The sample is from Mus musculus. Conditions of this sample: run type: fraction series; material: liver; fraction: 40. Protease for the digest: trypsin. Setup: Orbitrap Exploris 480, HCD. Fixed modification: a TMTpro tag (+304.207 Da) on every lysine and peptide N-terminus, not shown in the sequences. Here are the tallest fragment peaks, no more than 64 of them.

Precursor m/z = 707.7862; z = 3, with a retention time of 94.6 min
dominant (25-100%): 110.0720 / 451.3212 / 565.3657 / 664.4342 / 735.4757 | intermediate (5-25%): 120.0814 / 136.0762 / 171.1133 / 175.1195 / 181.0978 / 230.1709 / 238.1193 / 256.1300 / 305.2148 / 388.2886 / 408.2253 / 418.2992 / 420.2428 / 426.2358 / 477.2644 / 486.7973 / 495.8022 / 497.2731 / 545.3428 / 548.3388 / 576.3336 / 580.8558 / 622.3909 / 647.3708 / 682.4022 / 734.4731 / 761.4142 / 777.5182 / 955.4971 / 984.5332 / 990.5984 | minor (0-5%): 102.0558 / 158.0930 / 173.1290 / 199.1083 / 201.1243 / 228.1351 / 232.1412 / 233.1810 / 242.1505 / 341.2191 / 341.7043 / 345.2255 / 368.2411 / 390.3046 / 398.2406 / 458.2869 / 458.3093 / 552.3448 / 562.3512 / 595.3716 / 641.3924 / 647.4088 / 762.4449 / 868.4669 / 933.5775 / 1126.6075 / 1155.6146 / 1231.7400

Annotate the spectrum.
b4	735.48
b2	565.37
y1	451.32
y3	664.43
immonium F	120.08
b3	622.39
b7	990.60
tag ion	305.21
b1	418.30
internal-PTG-H2O	238.12
y4	777.52
internal-PTGLG	426.24
y2-NH3	548.34
internal-PTG	256.13
internal-PTGLGA	497.27
internal-PT-H2O	181.10
internal-GL	171.11
internal-LGA	242.15
b10	1231.74
b6	933.58
a1	390.30
internal-PT	199.11
y3-NH3	647.41
internal-GLG	228.14

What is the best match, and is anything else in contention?
* IFGLPTGLGALLVNK	0.99

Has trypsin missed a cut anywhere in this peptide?
None present.

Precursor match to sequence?
The error is +7.0 ppm relative to the theoretical m/z of 707.7812.

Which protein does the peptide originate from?
Molybdenum cofactor sulfurase (Mocos, Q14CH1), residues 265 to 279.

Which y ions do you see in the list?
y1, y3 and y4.